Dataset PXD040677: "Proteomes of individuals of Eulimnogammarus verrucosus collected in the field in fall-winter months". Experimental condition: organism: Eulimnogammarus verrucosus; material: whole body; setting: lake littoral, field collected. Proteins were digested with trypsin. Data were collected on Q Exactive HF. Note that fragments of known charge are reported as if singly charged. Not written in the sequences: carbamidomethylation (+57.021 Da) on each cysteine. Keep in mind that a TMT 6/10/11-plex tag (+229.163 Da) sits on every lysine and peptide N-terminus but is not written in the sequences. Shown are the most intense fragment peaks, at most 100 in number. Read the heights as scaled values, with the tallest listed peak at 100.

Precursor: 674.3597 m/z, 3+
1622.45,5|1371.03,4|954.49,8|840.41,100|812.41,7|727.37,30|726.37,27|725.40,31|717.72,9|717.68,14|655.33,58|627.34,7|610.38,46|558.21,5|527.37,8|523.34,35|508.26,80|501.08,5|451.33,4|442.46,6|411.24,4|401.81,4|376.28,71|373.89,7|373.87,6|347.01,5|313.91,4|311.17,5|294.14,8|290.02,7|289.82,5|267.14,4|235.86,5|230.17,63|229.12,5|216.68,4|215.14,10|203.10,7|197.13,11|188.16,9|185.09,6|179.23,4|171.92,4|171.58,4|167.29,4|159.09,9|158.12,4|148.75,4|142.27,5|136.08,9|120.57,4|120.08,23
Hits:
1. FDYITGNEIESFK (prob. 0.90)
Share of listed intensity explained: 38%
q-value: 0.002
Measured neutral mass: 2020.057 Da
Residues whose order the peaks leave open: F1-Y3, T5-E10
Labelled peaks: F immonium (120.08); Y immonium (136.08); intact tag (230.17); y1 (376.28); y2 (523.34); y3 (610.38); y9^2+ (627.34); b3 (655.33)